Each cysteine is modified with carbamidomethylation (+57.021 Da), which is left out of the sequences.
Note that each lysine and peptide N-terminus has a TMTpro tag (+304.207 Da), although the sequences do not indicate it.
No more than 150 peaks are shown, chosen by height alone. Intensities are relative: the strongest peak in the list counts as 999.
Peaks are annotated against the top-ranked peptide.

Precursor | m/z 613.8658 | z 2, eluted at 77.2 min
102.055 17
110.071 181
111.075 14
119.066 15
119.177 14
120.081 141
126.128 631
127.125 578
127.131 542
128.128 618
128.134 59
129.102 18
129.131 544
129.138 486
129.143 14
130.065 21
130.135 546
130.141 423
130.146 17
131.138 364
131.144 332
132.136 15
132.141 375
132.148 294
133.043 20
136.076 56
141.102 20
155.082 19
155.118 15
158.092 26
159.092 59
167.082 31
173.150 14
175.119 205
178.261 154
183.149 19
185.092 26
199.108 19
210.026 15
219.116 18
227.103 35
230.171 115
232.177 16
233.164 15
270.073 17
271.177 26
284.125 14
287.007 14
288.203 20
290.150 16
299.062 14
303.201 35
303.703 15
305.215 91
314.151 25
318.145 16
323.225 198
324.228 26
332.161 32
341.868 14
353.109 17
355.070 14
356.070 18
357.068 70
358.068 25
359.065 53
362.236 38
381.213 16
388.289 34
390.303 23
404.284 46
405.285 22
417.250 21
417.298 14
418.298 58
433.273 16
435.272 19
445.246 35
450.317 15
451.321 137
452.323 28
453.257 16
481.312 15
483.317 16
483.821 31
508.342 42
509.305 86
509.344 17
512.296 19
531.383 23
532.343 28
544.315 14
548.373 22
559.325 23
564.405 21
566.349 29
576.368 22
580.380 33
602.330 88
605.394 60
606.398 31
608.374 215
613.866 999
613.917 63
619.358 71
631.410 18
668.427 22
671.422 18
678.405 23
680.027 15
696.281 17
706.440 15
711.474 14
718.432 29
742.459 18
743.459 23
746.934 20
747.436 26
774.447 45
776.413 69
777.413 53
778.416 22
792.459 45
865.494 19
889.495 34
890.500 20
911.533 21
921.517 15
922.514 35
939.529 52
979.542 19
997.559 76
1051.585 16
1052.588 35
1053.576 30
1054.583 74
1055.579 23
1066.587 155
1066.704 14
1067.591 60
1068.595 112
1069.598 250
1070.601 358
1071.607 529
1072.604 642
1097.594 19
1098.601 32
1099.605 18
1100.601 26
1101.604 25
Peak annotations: 120.08 = imm F | 126.13 = reporter ion | 127.13 = reporter ion | 127.13 = reporter ion | 128.13 = reporter ion | 128.13 = reporter ion | 129.13 = reporter ion | 129.14 = reporter ion | 129.14 = reporter ion | 130.14 = reporter ion | 130.14 = reporter ion | 130.15 = reporter ion | 131.14 = reporter ion | 131.14 = reporter ion | 132.14 = reporter ion | 132.14 = reporter ion | 132.15 = reporter ion | 158.09 = y1-NH3 | 175.12 = y1 | 271.18 = y2-NH3 | 288.20 = y2 | 305.22 = tag ion | 362.24 = b1 | 435.27 = y3 | 481.31 = a2 | 509.31 = b2 | 580.38 = a3 | 602.33 = y5-NH3 | 608.37 = b3 | 613.87 = precursor^2+ | 619.36 = y5 | 718.43 = y6 | 774.45 = b5-H2O | 792.46 = b5 | 865.49 = y7 | 911.53 = a6 | 921.52 = b6-H2O | 939.53 = b6
Peptide candidates:
  GFVPSFLR 0.99
Intensity explained: 60% | Bond coverage: 6 of 7 | Protein's organism: Mus musculus | Measured neutral mass: 1225.717 Da

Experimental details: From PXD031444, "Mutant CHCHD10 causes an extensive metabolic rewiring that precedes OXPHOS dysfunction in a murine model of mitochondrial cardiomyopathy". The material is from Mus musculus. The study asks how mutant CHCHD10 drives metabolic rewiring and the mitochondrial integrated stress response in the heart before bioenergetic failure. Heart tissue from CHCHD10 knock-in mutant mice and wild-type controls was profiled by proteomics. Sample conditions: material: heart. Protease used: trypsin. Measured on Orbitrap Fusion Lumos (HCD).